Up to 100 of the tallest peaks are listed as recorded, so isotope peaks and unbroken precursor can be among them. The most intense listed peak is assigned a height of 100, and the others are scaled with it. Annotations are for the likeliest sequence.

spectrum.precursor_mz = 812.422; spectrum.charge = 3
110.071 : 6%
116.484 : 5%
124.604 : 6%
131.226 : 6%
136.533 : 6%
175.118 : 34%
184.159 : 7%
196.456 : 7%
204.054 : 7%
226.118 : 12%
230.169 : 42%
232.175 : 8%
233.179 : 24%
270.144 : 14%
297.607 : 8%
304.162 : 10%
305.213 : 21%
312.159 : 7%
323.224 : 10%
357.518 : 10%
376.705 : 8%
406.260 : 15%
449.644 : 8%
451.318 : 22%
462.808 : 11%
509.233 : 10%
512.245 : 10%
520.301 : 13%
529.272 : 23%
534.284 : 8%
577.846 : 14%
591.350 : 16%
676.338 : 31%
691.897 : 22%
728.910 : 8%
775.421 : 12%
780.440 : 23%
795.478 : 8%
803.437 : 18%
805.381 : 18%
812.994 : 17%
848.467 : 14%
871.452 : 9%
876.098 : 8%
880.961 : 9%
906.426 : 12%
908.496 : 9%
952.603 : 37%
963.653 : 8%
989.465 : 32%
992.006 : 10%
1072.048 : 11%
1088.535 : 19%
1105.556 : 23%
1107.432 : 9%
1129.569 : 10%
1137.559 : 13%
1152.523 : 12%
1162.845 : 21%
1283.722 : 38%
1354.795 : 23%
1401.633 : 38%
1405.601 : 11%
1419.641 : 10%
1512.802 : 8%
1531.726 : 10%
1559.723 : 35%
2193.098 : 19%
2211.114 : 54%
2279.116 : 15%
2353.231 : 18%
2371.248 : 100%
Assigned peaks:
  175.12 y1
  304.16 y2
  529.27 y4
  676.34 y5
  805.38 y6
  906.43 y7
  1152.52 y9
  406.26 b1
  520.30 b2
  952.60 b3
  577.85 b4^2
  1283.72 b5
  691.90 b6^2
  512.25 y4-NH3
  989.47 y8-CH4SO
  1088.54 y9-CH4SO
  1419.64 y11-CH4SO
  1512.80 b7-NH3
  871.45 b9-H2O^2
  305.21 whole tag
Interpretation: (+304.21)-TNK(+304.21)W(+15.99)EVM(+15.99)TEFPQER
Match probability: 0.90
Other contenders: none in contention
Mods: a TMTpro tag on the N-terminus, a TMTpro tag on K3, oxidation on W4 and oxidation on M7 | Monoisotopic mass: 2434.2448 Da | Share of listed intensity explained: 32% | Backbone bonds with an ion: 12 of 13 | Protein match: Kelch-like protein 41 (Klhl41, A2AUC9) | Location: 519-532 | Precursor neutral mass: 2434.244 Da | Order not fixed by the main ion series: P11-Q12

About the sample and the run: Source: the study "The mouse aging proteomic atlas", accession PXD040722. The biological source of the sample is Mus musculus. Sample details: strain: C57BL/6J; genotype: wild type; mixed in run: ages 6, 15, 24 and 30 months. The protein sample was treated with trypsin for digestion. MS/MS acquired on Orbitrap Fusion Lumos.